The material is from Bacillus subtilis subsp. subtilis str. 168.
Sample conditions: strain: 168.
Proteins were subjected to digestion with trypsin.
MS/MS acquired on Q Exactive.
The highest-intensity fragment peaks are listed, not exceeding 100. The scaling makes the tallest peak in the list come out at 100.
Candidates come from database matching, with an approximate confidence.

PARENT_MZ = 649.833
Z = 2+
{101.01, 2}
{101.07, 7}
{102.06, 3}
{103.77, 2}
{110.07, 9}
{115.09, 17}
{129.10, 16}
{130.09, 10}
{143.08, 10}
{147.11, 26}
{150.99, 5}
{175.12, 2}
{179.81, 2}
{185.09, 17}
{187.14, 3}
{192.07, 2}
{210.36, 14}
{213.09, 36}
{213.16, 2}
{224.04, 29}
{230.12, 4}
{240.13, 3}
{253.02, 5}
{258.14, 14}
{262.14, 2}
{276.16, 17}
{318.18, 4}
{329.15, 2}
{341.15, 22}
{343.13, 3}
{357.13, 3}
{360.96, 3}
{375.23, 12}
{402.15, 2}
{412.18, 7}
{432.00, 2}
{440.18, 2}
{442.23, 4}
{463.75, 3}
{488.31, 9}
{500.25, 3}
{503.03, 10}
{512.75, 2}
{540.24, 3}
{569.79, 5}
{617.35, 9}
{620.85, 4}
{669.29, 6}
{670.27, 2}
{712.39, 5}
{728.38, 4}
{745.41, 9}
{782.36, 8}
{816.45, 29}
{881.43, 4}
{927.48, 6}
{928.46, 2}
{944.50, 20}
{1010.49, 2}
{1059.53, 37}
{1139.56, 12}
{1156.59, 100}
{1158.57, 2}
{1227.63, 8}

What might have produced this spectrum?
AAPDQAQEIVEK
Match probability: 99%
Alternatives: nothing close

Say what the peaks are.
immonium Q at 101.07, immonium E at 102.06, a2+ at 115.09, y1-H2O+ at 129.10, y1-NH3+ at 130.09, b2+ at 143.08, y1+ at 147.11, int PD-CO at 185.09, int PD at 213.09, int IV at 213.16, b3+ at 240.13, y2-H2O+ at 258.14, y2+ at 276.16, int AQE at 329.15, int PDQ at 341.15, y3+ at 375.23, int APDQ at 412.18, int AQEI at 442.23, y8-H2O++ at 463.75, y4+ at 488.31, int PDQAQ at 540.24, y10-H2O++ at 569.79, y5+ at 617.35, int PDQAQE at 669.29, y6-NH3+ at 728.38, y6+ at 745.41, y7+ at 816.45, y8-NH3+ at 927.48, y8+ at 944.50, y9+ at 1059.53, y10-NH3+ at 1139.56, y10+ at 1156.59, y11+ at 1227.63

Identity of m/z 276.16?
The identity of the m/z 276.16 peak is y2+: the last 2 residues (EK), charge 1+.

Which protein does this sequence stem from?
FMN-dependent NADH:quinone oxidoreductase 1 (azoR1, O35022), residues 185 to 196.

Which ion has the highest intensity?
The peak at m/z 1156.59 belongs to y10+, i.e. the last 10 residues (PDQAQEIVEK), charge 1+.